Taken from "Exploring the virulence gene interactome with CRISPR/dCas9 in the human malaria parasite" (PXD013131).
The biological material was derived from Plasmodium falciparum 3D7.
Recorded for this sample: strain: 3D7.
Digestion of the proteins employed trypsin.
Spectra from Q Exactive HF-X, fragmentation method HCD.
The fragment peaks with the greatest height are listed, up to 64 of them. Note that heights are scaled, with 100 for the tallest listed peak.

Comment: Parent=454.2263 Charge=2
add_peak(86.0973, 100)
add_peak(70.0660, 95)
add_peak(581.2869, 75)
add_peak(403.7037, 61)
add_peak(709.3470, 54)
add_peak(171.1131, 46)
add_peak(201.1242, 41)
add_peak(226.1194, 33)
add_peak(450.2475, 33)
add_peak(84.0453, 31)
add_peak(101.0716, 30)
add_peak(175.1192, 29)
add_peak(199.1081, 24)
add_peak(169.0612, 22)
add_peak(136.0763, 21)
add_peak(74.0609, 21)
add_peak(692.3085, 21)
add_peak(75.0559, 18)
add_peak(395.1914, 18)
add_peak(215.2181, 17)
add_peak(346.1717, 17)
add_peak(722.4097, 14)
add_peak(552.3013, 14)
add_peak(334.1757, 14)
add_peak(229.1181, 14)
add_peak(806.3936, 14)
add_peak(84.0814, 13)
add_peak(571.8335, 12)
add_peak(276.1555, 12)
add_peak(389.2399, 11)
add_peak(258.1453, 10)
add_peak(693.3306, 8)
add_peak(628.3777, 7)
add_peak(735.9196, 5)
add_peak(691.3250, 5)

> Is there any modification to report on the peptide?
No reportable modification.

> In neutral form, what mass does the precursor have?
M = (m/z − 1.00728) × 2 = 906.438 Da.

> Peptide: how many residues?
It has 7 residues.

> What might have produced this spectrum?
TPQMFQR, 0.99

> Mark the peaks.
70.07 [immonium P], 74.06 [a1], 84.05 [immonium Q-NH3], 101.07 [immonium Q], 171.11 [a2], 175.12 [y1], 199.11 [b2], 226.12 [internal PQ], 395.19 [y6-NH3^2], 403.70 [y6^2], 450.25 [y3], 581.29 [y4], 709.35 [y5], 806.39 [y6]

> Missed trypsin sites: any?
None.

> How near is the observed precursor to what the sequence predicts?
m/z (calc) = 454.2264; error = -0.1 ppm.

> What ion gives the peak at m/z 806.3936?
m/z 806.3936 represents y6, namely the last 6 residues (PQMFQR), charge 1+.